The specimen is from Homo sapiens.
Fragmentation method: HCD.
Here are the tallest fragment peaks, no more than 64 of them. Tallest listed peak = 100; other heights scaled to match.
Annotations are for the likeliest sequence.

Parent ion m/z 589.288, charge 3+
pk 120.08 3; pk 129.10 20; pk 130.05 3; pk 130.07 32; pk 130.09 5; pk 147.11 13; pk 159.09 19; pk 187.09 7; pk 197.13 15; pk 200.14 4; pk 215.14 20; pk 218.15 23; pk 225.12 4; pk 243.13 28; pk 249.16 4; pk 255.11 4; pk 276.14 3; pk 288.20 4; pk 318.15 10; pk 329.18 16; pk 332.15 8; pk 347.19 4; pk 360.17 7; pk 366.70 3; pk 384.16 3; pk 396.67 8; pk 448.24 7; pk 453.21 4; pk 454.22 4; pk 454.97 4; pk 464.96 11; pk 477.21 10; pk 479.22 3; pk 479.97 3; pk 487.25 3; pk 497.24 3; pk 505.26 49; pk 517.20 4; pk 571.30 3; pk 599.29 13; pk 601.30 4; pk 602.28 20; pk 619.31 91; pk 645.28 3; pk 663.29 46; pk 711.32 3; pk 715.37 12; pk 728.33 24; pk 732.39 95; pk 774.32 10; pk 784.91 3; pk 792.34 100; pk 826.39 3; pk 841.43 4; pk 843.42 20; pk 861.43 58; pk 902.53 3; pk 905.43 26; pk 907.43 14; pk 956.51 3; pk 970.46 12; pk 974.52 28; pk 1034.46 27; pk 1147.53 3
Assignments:
129.10: y1-H2O+
130.09: y1-NH3+
147.11: y1+
159.09: immonium W
200.14: y2-H2O+
215.14: internal-EL-CO
218.15: y2+
225.12: internal-EL-H2O
243.13: internal-EL
276.14: b2+
329.18: y3-H2O+
332.15: b6++
347.19: y3+
366.70: y7++
396.67: b7++
448.24: y4+
453.21: b8++
477.21: b5+
487.25: y5-H2O+
505.26: y5+
599.29: b6-CH4SO+
601.30: y6-H2O+
602.28: y6-NH3+
619.31: y6+
645.28: b6-H2O+
663.29: b6+
715.37: y7-NH3+
728.33: b7-CH4SO+
732.39: y7+
774.32: b7-H2O+
792.34: b7+
843.42: y8-H2O+
861.43: y8+
905.43: b8+
956.51: y9-H2O+
970.46: b9-CH4SO+
974.52: y9+
1034.46: b9+
Sequence: KM[Oxidation]SGGWELELNGTEAK - secure
Modifications: oxidation on M2
Theoretical neutral mass: 1764.8353 Da
Backbone bonds with an ion: 12 of 15
Source protein: Complement component 1 Q subcomponent-binding protein, mitochondrial (C1QBP, Q07021)
Position in protein: 104-119
Taxon: Homo sapiens
Order not fixed by the main ion series: K1-M2, S3-G5